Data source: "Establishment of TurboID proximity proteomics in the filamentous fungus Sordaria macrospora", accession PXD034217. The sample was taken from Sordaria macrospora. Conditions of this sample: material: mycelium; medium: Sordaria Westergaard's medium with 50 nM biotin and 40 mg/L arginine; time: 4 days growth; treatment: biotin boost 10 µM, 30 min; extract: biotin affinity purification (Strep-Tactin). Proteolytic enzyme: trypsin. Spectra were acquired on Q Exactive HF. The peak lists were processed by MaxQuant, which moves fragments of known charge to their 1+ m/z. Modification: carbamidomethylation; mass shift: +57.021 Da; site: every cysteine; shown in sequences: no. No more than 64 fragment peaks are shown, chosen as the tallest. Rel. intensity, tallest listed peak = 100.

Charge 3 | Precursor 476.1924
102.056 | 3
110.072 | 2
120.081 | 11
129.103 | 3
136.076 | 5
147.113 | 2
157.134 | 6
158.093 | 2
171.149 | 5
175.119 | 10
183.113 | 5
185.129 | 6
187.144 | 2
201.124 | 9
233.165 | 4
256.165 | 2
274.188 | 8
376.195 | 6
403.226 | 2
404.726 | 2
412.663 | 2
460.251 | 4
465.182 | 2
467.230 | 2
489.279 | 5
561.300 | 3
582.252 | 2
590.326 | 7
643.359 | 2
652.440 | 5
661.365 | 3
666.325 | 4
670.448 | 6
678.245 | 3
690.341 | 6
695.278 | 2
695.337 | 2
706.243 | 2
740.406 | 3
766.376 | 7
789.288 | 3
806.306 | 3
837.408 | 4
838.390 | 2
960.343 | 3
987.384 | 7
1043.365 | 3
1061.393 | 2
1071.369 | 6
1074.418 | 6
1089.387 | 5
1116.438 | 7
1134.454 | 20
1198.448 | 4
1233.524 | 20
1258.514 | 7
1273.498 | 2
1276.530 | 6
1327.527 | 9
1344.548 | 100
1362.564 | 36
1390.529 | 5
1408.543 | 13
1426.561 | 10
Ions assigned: {"175.119": "y_1", "274.188": "y_2", "403.226": "y_3", "460.251": "y_4", "1198.448": "y_9", "706.243": "b_5", "158.093": "y_1-NH3", "987.384": "y_8-CH4SO", "1134.454": "y_9-CH4SO", "1233.524": "y_10-CH4SO", "960.343": "b_8-CH4SO", "1089.387": "b_9-CH4SO", "102.056": "a_1", "201.124": "a_2", "678.245": "a_5", "1426.561": "precursor", "120.081": "imm(F)", "136.076": "imm(Y)"}
Plausible peptides:
  EVFYEM[Oxidation]NGEVR and a calcium ion in place of two protons (+37.947 Da), position not fixed by the fragments | uncertain, 40%